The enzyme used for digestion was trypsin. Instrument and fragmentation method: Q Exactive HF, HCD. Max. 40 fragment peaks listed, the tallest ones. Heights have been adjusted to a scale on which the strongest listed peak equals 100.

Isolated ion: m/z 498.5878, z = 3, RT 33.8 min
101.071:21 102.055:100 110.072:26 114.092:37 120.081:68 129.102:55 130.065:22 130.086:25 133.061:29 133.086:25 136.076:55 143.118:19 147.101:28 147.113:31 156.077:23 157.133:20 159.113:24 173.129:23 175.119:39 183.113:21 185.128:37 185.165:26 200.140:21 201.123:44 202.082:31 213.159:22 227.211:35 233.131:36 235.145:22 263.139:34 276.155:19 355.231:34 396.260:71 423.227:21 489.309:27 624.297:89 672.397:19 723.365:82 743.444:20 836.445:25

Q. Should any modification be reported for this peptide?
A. No modification to report.

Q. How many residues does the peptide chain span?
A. 13 residues in total.

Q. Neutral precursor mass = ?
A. Using (m/z − 1.00728) × 3, the mass is 1492.742 Da.

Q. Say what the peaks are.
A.
147.113,y1
276.155,y2
423.227,y3
624.297,y5
723.365,y6
836.445,y7
185.128,b2
129.102,y1-H2O
130.086,y1-NH3
157.133,a2
102.055,Imm-E
120.081,Imm-F

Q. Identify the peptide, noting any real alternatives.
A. IAENTEIVSNFEK - 99%

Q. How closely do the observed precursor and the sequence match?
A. Calculated m/z: 498.5876; error: +0.4 ppm.

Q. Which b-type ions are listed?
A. b2.

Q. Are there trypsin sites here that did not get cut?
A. No.

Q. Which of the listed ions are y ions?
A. y1, y2, y3, y5, y6 and y7.